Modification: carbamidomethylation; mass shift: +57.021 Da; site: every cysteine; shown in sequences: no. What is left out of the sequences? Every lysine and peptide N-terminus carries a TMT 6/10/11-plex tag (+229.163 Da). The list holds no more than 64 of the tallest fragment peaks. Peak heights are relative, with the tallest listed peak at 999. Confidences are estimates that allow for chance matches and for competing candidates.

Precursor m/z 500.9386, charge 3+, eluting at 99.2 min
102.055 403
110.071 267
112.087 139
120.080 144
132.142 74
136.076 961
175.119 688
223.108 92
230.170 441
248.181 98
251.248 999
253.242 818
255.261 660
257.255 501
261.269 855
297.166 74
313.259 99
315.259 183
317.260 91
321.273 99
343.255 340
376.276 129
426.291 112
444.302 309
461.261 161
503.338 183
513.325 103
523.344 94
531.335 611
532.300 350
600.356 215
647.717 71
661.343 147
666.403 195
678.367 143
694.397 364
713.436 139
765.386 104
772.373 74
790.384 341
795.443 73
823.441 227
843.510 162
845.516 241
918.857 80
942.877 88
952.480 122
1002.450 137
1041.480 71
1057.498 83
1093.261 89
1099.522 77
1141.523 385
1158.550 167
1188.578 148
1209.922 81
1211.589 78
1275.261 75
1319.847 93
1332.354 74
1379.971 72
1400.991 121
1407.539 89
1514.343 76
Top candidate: ITSYEEAFRR [0.99]
Elemental formula: C64[13C]4H106N17[15N]O20 | Explained intensity: 50% | Backbone bonds with an ion: 7 of 9 | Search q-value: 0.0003 | Measured neutral mass: 1499.794 Da
Interpreted peaks: Y immonium (136.076) | y1 (175.119) | b3 (531.335) | whole tag (230.170) | E immonium (102.055) | y9-NH3 (1141.523) | b4 (694.397) | y4-NH3 (532.300) | y6-NH3 (790.384) | b1 (343.255) | b2 (444.302) | b5 (823.441) | a4 (666.403) | a1 (315.259) | a3 (503.338) | y9 (1158.550) | y3-NH3 (461.261) | y5-NH3 (661.343) | F immonium (120.080) | y5 (678.367) | R-NH3 immonium (112.087) | b6 (952.480) | b2-H2O (426.291) | b3-H2O (513.325) | y8 (1057.498) | a5 (795.443)

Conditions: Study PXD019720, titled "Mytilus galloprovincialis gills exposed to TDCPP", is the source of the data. Biological source: Mytilus galloprovincialis. Sample details: run type: fraction series; material: gills; mixed conditions: control, solvent control (acetone) and TDCPP 10 µg/L at 7 and 28 days; extract: high pH reversed-phase peptide fraction; fraction: fraction 4. The peptides come from proteins digested with trypsin. Analysis was carried out on LTQ Orbitrap Elite.